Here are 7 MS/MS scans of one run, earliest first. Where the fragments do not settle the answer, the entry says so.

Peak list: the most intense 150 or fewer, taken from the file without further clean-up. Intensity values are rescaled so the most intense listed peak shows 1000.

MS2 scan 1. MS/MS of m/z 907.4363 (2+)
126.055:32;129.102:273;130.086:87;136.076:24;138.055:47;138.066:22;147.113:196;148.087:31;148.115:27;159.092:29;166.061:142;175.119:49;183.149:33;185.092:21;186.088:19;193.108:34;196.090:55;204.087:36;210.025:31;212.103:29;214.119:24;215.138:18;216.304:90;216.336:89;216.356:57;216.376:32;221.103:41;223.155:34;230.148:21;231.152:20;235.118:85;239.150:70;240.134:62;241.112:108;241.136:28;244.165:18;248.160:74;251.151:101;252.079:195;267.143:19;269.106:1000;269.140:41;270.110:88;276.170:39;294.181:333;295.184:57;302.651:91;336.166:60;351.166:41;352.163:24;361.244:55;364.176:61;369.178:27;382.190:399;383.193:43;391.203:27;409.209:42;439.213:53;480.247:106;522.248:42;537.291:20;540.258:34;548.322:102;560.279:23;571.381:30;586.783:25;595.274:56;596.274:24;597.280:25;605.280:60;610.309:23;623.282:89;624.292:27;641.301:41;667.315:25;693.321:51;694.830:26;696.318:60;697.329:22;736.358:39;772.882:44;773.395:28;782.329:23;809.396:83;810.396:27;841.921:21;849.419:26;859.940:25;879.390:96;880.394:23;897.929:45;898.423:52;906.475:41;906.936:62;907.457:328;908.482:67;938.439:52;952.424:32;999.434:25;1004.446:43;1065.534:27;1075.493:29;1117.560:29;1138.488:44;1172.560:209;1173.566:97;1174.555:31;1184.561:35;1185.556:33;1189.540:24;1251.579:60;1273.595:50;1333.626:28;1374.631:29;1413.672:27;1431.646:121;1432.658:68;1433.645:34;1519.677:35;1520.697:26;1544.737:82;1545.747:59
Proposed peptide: MHLGTTPHELTDADFK with an M+1 precursor (99%)
Calculated mass: 1811.8512 Da
Backbone bonds with an ion: 14 of 15
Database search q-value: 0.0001
Fragment matches:
mz,ion
129.102,y1-H2O
130.086,y1-NH3
147.113,y1
148.115,y1 isotope
215.138,LT internal
223.155,HL-CO internal
235.118,PH internal
241.112,a2
251.151,HL internal
269.106,b2
270.110,b2 isotope
276.170,y2-H2O
294.181,y2
295.184,y2 isotope
336.166,TPH internal
364.176,b3-H2O
382.190,b3
383.193,b3 isotope
391.203,y3-H2O
409.209,y3
439.213,b4
480.247,y4
522.248,b5-H2O
540.258,b5
586.783,y10^2+
595.274,y5
596.274,y5 isotope
641.301,b6
667.315,b12^2+
693.321,PHELTD internal
696.318,y6
772.882,y14^2+
809.396,y7
810.396,y7 isotope
897.929,prec-H2O^2+
898.423,prec-H2O^2+ isotope
906.936,prec^2+
938.439,y8
1004.446,b9
1075.493,y9
1117.560,b10
1172.560,y10
1173.566,y10 isotope
1273.595,y11
1333.626,b12
1374.631,y12
1413.672,y13-H2O
1431.646,y13
1432.658,y13 isotope
1519.677,b14
1544.737,y14
1545.747,y14 isotope

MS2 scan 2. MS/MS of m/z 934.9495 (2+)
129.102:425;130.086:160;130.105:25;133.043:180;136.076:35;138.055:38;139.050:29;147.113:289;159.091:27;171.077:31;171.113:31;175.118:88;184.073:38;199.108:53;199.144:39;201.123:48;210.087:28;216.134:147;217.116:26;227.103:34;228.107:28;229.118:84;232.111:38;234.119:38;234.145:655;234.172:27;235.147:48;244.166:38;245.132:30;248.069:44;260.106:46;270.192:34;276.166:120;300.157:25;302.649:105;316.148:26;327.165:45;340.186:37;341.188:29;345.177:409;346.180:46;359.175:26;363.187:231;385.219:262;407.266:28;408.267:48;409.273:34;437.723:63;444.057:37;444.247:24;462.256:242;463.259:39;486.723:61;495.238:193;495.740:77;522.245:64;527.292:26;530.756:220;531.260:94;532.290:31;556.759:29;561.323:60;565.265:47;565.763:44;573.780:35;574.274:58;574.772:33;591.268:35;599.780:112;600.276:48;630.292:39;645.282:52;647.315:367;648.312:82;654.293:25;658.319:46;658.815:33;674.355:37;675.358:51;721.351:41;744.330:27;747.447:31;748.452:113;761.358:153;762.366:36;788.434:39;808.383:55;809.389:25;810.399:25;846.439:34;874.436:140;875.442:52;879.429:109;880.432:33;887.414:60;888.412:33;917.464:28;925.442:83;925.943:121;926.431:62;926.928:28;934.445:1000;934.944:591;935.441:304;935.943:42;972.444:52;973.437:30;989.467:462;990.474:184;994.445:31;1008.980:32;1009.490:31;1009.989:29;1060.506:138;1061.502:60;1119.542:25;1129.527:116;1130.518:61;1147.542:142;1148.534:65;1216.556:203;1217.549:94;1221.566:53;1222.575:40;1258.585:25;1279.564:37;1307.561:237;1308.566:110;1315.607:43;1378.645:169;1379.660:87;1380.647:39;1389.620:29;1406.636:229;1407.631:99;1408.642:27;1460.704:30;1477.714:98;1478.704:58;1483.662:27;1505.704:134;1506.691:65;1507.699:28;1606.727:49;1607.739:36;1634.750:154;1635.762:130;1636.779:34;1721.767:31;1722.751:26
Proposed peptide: RIDFDNLDASC(cam)VVESK with an M+1 precursor (99%)
Calculated mass: 1866.8782 Da
Backbone bonds with an ion: 14 of 15
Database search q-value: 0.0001
Fragment matches:
mz,ion
129.102,y1-H2O
130.086,y1-NH3
130.105,y1-H2O isotope
133.043,imm C(cam)
147.113,y1
199.144,VV internal
201.123,ID-CO internal
216.134,y2-H2O
217.116,y2-NH3
229.118,ID internal
232.111,C(cam)V-CO internal
234.145,y2
235.147,y2 isotope
248.069,SC(cam) internal
260.106,C(cam)V internal
270.192,b2
300.157,LDA internal
316.148,VES internal
345.177,y3-H2O
346.180,y3-H2O isotope
359.175,C(cam)VV internal
363.187,y3
385.219,b3
444.247,y4-H2O
462.256,y4
463.259,y4 isotope
486.723,b8-NH3^2+
495.238,b8^2+
495.740,b8^2+ isotope
522.245,b9-NH3^2+
530.756,b9^2+
531.260,b9^2+ isotope
532.290,b4
561.323,y5
565.265,b10-H2O^2+
565.763,b10-H2O^2+ isotope
574.274,b10^2+
574.772,b10^2+ isotope
630.292,b5-NH3
645.282,b11-H2O^2+
647.315,b5
654.293,b11^2+
721.351,y6
744.330,b6-NH3
761.358,b6
762.366,b6 isotope
808.383,y7
809.389,y7 isotope
810.399,y7 2nd isotope
874.436,b7
875.442,b7 isotope
879.429,y8
880.432,y8 isotope
925.442,prec-H2O^2+
925.943,prec-NH3^2+
934.445,prec^2+
934.944,prec^2+ isotope
935.441,prec^2+ 2nd isotope
935.943,prec^2+ 3rd isotope
972.444,b8-NH3
989.467,b8
990.474,b8 isotope
994.445,y9
1060.506,b9
1061.502,b9 isotope
1119.542,a10
1129.527,b10-H2O
1147.542,b10
1221.566,y11
1222.575,y11 isotope
1279.564,a11
1307.561,b11
1308.566,b11 isotope
1378.645,a12
1389.620,b12-NH3
1406.636,b12
1407.631,b12 isotope
1408.642,b12 2nd isotope
1477.714,a13
1478.704,a13 isotope
1483.662,y13
1505.704,b13
1634.750,b14
1635.762,b14 isotope
1636.779,b14 2nd isotope
1721.767,b15

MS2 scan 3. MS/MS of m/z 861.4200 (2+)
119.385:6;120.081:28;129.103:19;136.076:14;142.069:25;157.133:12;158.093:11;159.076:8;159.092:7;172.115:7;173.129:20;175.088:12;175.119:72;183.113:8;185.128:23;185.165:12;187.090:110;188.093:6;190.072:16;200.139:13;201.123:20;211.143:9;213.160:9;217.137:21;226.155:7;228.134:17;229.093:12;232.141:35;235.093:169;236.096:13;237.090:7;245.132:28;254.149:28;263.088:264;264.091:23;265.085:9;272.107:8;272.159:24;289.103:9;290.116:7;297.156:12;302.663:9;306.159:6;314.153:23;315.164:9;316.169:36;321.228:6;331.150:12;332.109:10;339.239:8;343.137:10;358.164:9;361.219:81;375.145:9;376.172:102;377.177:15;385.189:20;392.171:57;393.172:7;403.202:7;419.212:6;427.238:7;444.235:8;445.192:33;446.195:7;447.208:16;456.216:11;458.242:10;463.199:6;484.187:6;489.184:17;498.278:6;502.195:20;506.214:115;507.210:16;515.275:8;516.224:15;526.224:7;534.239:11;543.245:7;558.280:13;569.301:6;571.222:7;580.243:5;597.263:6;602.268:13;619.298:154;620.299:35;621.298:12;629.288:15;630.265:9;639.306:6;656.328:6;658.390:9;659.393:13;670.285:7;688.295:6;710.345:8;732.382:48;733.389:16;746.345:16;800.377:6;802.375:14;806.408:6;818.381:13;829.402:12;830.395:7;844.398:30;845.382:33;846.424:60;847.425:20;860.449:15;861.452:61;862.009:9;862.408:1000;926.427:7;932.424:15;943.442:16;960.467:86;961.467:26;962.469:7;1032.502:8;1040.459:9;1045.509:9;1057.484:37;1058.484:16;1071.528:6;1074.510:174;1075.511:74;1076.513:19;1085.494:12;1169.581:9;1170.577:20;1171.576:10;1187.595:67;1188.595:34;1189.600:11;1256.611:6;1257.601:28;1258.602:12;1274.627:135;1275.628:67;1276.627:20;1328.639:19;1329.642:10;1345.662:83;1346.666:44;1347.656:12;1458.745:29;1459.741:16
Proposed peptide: MMLASLNNNILNC(cam)GR with an M+1 precursor (99%)
Calculated mass: 1719.8219 Da
Backbone bonds with an ion: 13 of 14
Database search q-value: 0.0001
Fragment matches:
mz,ion
157.133,LA-CO internal
158.093,y1-NH3
159.076,AS internal
173.129,SL-CO internal
175.119,y1
183.113,SL-H2O internal
185.128,LA internal
200.139,LN-CO internal
201.123,SL internal
217.137,ML-CO internal
228.134,LN internal
229.093,NN internal
232.141,y2
235.093,a2
236.096,a2 isotope
245.132,ML internal
254.149,LAS-H2O internal
263.088,b2
264.091,b2 isotope
272.159,LAS internal
297.156,SLN-H2O internal
315.164,SLN internal
316.169,MLA internal
343.137,NNN internal
358.164,b3-H2O
375.145,y3-NH3
376.172,b3
377.177,b3 isotope
392.171,y3
393.172,y3 isotope
403.202,MLAS internal
419.212,a4
447.208,b4
456.216,LNNN internal
489.184,y4-NH3
506.214,y4
534.239,b5
602.268,y5-NH3
619.298,y5
620.299,y5 isotope
621.298,y5 2nd isotope
732.382,y6
733.389,y6 isotope
829.402,y7-NH3
846.424,y7
847.425,y7 isotope
943.442,y8-NH3
960.467,y8
961.467,y8 isotope
962.469,y8 2nd isotope
1057.484,y9-NH3
1058.484,y9-NH3 isotope
1074.510,y9
1075.511,y9 isotope
1076.513,y9 2nd isotope
1170.577,y10-NH3
1171.576,y10-NH3 isotope
1187.595,y10
1188.595,y10 isotope
1189.600,y10 2nd isotope
1256.611,y11-H2O
1257.601,y11-NH3
1258.602,y11-NH3 isotope
1274.627,y11
1275.628,y11 isotope
1276.627,y11 2nd isotope
1328.639,y12-NH3
1329.642,y12-NH3 isotope
1345.662,y12
1346.666,y12 isotope
1458.745,y13
1459.741,y13 isotope

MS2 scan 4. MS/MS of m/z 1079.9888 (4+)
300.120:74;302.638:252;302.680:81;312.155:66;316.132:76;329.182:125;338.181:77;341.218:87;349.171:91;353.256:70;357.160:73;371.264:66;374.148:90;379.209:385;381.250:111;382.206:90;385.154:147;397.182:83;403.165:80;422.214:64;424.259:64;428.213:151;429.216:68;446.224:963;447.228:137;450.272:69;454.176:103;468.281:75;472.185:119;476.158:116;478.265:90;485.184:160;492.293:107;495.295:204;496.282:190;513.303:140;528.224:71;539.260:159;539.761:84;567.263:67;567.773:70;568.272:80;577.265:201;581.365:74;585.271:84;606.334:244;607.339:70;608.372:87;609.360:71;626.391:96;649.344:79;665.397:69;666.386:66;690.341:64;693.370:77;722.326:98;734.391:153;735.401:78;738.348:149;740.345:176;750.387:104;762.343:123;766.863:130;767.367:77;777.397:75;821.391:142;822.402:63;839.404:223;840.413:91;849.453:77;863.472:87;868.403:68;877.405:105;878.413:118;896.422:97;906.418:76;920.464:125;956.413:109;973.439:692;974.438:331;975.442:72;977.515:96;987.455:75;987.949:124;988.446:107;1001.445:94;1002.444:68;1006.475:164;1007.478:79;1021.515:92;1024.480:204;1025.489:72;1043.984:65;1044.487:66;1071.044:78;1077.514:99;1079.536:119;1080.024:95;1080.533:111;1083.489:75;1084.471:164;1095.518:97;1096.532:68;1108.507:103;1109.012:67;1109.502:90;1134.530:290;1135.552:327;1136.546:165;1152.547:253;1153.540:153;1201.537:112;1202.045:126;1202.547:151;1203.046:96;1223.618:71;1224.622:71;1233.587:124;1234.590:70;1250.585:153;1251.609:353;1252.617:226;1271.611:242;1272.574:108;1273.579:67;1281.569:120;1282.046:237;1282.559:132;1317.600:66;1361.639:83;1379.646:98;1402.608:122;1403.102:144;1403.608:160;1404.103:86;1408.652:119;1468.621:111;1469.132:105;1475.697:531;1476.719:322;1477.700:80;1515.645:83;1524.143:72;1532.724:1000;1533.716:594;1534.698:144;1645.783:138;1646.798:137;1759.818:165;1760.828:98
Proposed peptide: EC(cam)ISIHVGQAGVQMGNAC(cam)WELYC(cam)LEHGIQPNGQMPSDK with an M+3 precursor (70%); alternatively EC(cam)ISIHVGQAGVQMGN(deam)AC(cam)WELYC(cam)LEHGIQPNGQMPSDK with an M+2 precursor (20%); alternatively EC(cam)ISIHVGQAGVQ(deam)MGNAC(cam)WELYC(cam)LEHGIQPNGQMPSDK with an M+2 precursor (5%)
Deamidation and a 13C precursor both add about 1 Da.
Fragment matches (first sequence):
mz,ion
300.120,PSD internal
316.132,MPS internal
338.181,SIH internal
349.171,y3
357.160,QMP internal
374.148,MGNA internal
385.154,b3-H2O
397.182,QPNG internal
403.165,b3
422.214,HVGQ internal
428.213,y4-H2O
429.216,y4-H2O isotope
446.224,y4
447.228,y4 isotope
472.185,b4-H2O
476.158,C(cam)WE internal
528.224,PNGQM internal
539.260,b10-H2O^2+
539.761,b10-H2O^2+ isotope
567.773,b11-H2O^2+
568.272,b11-NH3^2+
577.265,y5
585.271,b5-H2O
690.341,b13^2+
722.326,b6-H2O
740.345,b6
762.343,y7
821.391,b7-H2O
839.404,b7
840.413,b7 isotope
868.403,b17-NH3^2+
878.413,b8-H2O
896.422,b8
956.413,y9-NH3
973.439,y9
974.438,y9 isotope
975.442,y9 2nd isotope
987.455,y17^2+
987.949,y17^2+ isotope
988.446,y17^2+ 2nd isotope
1006.475,b9-H2O
1007.478,b9-H2O isotope
1024.480,b9
1025.489,b9 isotope
1043.984,y18^2+
1044.487,y18^2+ isotope
1077.514,b10-H2O
1083.489,y10-H2O
1084.471,y10-NH3
1095.518,b10
1108.507,y19^2+
1109.012,y19^2+ isotope
1134.530,b11-H2O
1152.547,b11
1153.540,b11 isotope
1201.537,y20^2+
1202.045,y20^2+ isotope
1202.547,y20^2+ 2nd isotope
1203.046,y20^2+ 3rd isotope
1223.618,a12
1224.622,a12 isotope
1233.587,b12-H2O
1234.590,b12-H2O isotope
1251.609,b12
1252.617,b12 isotope
1271.611,y12
1272.574,y21-H2O^2+
1281.569,y21^2+
1361.639,b13-H2O
1379.646,b13
1402.608,y24^2+
1403.102,y24^2+ isotope
1403.608,y24^2+ 2nd isotope
1404.103,y24^2+ 3rd isotope
1408.652,y13

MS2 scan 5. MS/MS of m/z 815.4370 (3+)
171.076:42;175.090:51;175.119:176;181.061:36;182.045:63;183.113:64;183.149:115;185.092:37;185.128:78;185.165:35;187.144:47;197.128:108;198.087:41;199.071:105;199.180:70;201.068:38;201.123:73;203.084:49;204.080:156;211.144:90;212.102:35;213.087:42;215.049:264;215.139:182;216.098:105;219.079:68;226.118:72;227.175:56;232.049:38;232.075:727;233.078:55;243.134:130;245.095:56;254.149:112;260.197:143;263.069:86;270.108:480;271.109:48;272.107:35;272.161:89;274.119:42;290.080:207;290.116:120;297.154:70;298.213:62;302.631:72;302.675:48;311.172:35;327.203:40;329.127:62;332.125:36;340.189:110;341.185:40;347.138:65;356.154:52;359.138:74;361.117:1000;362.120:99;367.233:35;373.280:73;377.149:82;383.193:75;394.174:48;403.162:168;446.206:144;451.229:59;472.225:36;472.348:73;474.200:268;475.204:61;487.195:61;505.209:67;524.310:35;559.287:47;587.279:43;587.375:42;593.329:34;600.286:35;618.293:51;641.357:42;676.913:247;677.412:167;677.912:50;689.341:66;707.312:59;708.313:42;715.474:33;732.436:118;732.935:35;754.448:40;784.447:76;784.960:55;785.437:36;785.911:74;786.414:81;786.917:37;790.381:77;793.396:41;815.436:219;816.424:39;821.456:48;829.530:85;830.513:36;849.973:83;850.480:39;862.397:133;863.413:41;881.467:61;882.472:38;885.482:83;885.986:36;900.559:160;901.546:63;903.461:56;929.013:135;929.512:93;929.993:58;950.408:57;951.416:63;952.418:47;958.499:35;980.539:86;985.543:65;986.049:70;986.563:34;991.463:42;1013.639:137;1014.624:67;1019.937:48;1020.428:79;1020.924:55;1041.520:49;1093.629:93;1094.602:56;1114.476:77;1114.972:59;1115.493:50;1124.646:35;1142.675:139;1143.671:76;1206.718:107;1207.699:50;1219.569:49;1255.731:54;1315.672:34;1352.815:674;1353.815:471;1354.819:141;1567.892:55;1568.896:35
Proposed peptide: AC(cam)EIISAMSQPIELANKDVLLK with an M+1 precursor (99%)
Calculated mass: 2442.2862 Da
Backbone bonds with an ion: 16 of 21
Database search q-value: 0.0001
Fragment matches:
mz,ion
175.090,AM-CO internal
183.113,IS-H2O internal
183.149,PI-CO internal
185.128,LA internal
187.144,y3^2+
198.087,SQ-H2O internal
199.180,II-CO internal
201.068,MS-H2O internal
201.123,IS internal
203.084,AM internal
204.080,a2
211.144,PI internal
215.139,EI-CO internal
216.098,SQ internal
219.079,MS internal
226.118,QP internal
227.175,II internal
232.075,b2
233.078,b2 isotope
243.134,EI internal
254.149,ISA-H2O internal
260.197,y2
272.107,SAM-H2O internal
272.161,ISA internal
290.080,C(cam)E internal
290.116,SAM internal
329.127,MSQ-H2O internal
340.189,PIE internal
347.138,MSQ internal
361.117,b3
362.120,b3 isotope
373.280,y3
377.149,SAMS internal
403.162,C(cam)EI internal
446.206,a4
472.348,y4
474.200,b4
475.204,b4 isotope
524.310,PIELA internal
559.287,a5
587.279,b5
587.375,y5
676.913,y12^2+
677.412,y12^2+ isotope
677.912,y12^2+ 2nd isotope
715.474,y6
732.436,y13-NH3^2+
732.935,y13-NH3^2+ isotope
784.447,y14^2+
849.973,y15^2+
850.480,y15^2+ isotope
885.482,y16^2+
885.986,y16^2+ isotope
900.559,y8
929.013,y17^2+
929.512,y17^2+ isotope
985.543,y18^2+
986.049,y18^2+ isotope
1013.639,y9
1124.646,y10-H2O
1142.675,y10
1143.671,y10 isotope
1352.815,y12
1353.815,y12 isotope
1354.819,y12 2nd isotope
1567.892,y14
1568.896,y14 isotope

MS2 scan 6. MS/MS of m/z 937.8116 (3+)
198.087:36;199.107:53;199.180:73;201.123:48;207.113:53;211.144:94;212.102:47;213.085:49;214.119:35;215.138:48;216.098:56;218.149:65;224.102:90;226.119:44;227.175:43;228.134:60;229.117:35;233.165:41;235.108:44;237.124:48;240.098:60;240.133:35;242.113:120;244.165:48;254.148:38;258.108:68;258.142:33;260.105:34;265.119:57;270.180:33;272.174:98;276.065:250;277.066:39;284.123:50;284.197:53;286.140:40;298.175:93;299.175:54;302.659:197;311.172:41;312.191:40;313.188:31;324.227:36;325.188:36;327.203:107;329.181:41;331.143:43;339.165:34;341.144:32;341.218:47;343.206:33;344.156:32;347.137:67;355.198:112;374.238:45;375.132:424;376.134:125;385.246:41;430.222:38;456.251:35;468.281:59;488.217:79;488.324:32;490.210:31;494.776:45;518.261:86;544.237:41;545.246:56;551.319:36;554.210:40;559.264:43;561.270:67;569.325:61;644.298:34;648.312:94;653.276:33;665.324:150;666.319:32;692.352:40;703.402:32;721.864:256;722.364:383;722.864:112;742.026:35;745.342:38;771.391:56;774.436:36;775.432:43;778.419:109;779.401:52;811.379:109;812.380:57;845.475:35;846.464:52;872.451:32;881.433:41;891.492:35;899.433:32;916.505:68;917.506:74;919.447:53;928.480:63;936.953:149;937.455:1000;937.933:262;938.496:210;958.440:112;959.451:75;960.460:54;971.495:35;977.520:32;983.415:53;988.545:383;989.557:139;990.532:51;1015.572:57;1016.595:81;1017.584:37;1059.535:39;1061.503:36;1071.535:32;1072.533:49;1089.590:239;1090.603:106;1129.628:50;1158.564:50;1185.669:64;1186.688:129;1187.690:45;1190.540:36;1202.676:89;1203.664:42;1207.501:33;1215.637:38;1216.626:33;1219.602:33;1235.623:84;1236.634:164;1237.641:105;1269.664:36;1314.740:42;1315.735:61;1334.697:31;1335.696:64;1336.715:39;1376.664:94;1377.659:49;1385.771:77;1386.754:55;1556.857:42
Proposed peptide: YTSSDVC(cam)VAVATPSGLITPIIFNADAK with an M+1 precursor (90%)
Calculated mass: 2809.4208 Da
Backbone bonds with an ion: 13 of 26
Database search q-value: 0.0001
Fragment matches:
mz,ion
201.123,y2-NH3
218.149,y2
237.124,a2
265.119,b2
494.776,y9^2+
518.261,y5
554.210,b5
653.276,b6
665.324,y6
778.419,y7
891.492,y8
983.415,b9
988.545,y9
989.557,y9 isotope
1089.590,y10
1090.603,y10 isotope
1202.676,y11
1556.857,y15

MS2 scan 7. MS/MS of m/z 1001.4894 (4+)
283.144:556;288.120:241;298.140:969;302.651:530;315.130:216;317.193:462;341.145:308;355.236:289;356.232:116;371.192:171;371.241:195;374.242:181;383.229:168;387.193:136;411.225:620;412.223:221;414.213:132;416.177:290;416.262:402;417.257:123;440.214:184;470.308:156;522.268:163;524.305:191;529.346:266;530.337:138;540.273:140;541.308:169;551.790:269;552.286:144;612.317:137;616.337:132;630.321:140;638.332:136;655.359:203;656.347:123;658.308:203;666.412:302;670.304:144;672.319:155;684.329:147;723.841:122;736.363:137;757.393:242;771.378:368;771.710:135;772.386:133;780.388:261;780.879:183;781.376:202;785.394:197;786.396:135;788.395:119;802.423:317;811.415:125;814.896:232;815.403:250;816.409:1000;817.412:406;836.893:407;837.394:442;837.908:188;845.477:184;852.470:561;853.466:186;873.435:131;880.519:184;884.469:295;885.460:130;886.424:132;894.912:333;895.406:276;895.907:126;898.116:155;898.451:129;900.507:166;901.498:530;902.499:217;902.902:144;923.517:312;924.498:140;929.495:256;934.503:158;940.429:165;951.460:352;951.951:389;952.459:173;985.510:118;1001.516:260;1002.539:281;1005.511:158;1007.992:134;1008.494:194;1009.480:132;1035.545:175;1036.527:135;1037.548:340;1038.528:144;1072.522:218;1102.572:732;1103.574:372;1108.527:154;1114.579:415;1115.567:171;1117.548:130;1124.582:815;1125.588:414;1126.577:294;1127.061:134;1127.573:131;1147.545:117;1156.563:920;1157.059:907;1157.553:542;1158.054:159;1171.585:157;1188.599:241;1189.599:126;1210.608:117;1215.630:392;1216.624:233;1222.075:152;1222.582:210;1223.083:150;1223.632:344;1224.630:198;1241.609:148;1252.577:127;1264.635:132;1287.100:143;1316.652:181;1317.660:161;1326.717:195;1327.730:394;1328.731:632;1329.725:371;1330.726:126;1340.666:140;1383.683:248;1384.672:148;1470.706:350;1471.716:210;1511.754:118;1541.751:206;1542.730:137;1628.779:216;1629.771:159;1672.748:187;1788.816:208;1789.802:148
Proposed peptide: LQLWNFVTGEQLEMPAEILC(cam)SASC(cam)VSNAGEHIVAAR with an M+2 precursor (95%)
Calculated mass: 3999.9281 Da
Backbone bonds with an ion: 26 of 35
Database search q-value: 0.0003
Fragment matches:
mz,ion
288.120,TGE internal
298.140,PAE internal
315.130,GEQ internal
317.193,y3
355.236,b3
371.192,EQL internal
411.225,PAEI internal
414.213,LWN internal
416.177,TGEQ internal
416.262,y4
524.305,PAEIL internal
529.346,y5
541.308,b4
638.332,b5-NH3
655.359,b5
666.412,y6
771.378,y15^2+
785.394,b6-NH3
786.396,b6-NH3 isotope
802.423,b6
814.896,y16^2+
815.403,y16^2+ isotope
852.470,y8
884.469,b7-NH3
894.912,y17^2+
901.498,b7
902.499,b7 isotope
923.517,y9
951.460,y18^2+
985.510,b8-NH3
1007.992,y19^2+
1008.494,y19^2+ isotope
1037.548,y10
1072.522,y20^2+
1124.582,y11
1125.588,y11 isotope
1147.545,y22-H2O^2+
1156.563,y22^2+
1157.059,y22^2+ isotope
1157.553,y22^2+ 2nd isotope
1158.054,y22^2+ 3rd isotope
1171.585,b10-NH3
1188.599,b10
1189.599,b10 isotope
1222.075,y23^2+
1222.582,y23^2+ isotope
1223.083,y23^2+ 2nd isotope
1223.632,y12
1224.630,y12 isotope
1316.652,b11
1317.660,b11 isotope
1383.683,y13
1470.706,y14
1471.716,y14 isotope
1541.751,y15
1628.779,y16
1629.771,y16 isotope
1788.816,y17

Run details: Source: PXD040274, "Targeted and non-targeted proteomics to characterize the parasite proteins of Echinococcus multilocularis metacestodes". Sample organism: Echinococcus multilocularis. The study characterises the proteome of in vitro grown Echinococcus multilocularis metacestodes, comparing vesicle tissue, vesicle fluid and conditioned culture medium, plus vesicle fluid from infected mice, and uses targeted proteomics to follow uptake of HA-tagged antigen B subunits. Experimental condition: material: metacestode vesicle tissue; method: nanoLC C18, Q Exactive, data-dependent label-free. The peptides come from proteins digested with trypsin. MS2 fragmentation method: HCD.